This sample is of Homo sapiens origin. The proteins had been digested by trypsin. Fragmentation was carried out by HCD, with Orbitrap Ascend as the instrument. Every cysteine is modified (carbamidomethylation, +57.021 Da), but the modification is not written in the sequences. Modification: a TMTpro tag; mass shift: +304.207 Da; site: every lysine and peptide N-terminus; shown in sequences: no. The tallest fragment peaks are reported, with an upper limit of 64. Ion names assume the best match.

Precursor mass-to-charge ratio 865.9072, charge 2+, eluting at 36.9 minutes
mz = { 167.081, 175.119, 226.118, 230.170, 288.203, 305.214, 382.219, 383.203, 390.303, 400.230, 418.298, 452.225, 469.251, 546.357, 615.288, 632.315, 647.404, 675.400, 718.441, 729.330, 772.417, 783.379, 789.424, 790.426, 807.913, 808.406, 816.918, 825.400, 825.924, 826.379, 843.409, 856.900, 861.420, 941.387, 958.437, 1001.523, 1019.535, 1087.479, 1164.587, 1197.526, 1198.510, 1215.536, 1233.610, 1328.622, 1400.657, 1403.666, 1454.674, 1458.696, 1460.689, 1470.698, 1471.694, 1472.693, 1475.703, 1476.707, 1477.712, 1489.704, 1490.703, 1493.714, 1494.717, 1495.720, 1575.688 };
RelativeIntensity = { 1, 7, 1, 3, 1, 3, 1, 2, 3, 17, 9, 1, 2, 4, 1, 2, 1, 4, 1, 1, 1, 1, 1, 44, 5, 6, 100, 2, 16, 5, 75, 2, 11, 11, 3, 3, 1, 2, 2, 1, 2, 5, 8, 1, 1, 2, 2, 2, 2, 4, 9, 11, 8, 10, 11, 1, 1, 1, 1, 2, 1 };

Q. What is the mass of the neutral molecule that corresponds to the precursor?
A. The value is 1729.800 Da, the product of (m/z − 1.00728) and 2.

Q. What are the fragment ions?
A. 175.119 y1, 400.230 y3, 941.387 y7, 418.298 b1, 546.357 b2, 675.400 b3, 790.426 b4, 1001.523 b6, 1164.587 b7, 382.219 y3-H2O, 383.203 y3-NH3, 469.251 y4-H3PO4, 632.315 y5-H3PO4, 843.409 y7-H3PO4, 958.437 y8-H3PO4, 1087.479 y9-H3PO4, 1215.536 y10-H3PO4, 772.417 b4-H2O, 1233.610 b8-H3PO4, 390.303 a1, 647.404 a3, 816.918 parent-H3PO4^2+, 856.900 parent-H2O^2+, 226.118 PQ internal, 305.214 intact tag

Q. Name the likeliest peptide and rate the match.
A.
  LQEDPNYS(+79.97)PQR, confident

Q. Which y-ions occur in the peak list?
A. y1, y3 and y7.

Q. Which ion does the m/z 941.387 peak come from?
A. The identity of the m/z 941.387 peak is y7: the last 7 residues (PNYSPQR), charge 1+.

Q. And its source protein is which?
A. Large proline-rich protein BAG6 (BAG6, P46379), residues 1110 to 1120.

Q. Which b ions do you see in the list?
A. b1, b2, b3, b4, b6 and b7.